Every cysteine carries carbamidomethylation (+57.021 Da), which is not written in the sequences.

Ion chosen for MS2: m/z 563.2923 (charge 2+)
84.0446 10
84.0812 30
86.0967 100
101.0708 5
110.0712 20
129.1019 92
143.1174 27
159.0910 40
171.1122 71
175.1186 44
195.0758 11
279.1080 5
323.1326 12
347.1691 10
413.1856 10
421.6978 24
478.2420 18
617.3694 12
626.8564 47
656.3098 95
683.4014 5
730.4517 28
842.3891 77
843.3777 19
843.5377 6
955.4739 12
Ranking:
1. VALWSEQHR: 0.98
Formula: C50H76N16O14; Calculated monoisotopic mass: 1124.5727 Da; Mass error: -2.3 ppm; Intensity explained: 67%; Bonds covered: 4 of 8; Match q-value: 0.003; Precursor neutral mass: 1124.570 Da; Residues whose order the peaks leave open: V1-A2, S5-H8
Peak identities: {"imm(E-18)": 84.0446, "imm(L/I)": 86.0967, "imm(Q)": 101.0708, "imm(H)": 110.0712, "a2": 143.1174, "imm(W)": 159.0910, "b2": 171.1122, "y1": 175.1186, "y6-17^2": 413.1856, "y6^2": 421.6978, "y7^2": 478.2420, "y5": 656.3098, "y6": 842.3891, "y7": 955.4739}

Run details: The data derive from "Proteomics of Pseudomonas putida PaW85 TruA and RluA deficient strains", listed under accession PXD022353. Sampled organism(s): Pseudomonas putida KT2440. Sample conditions: strain: PaW85 (KT2440 isogenic); material: whole cells; genotype: wild type; medium: M9 glucose + casamino acids; time: mid-log phase. Protein digestion was performed with trypsin. Data were collected on LTQ Orbitrap XL.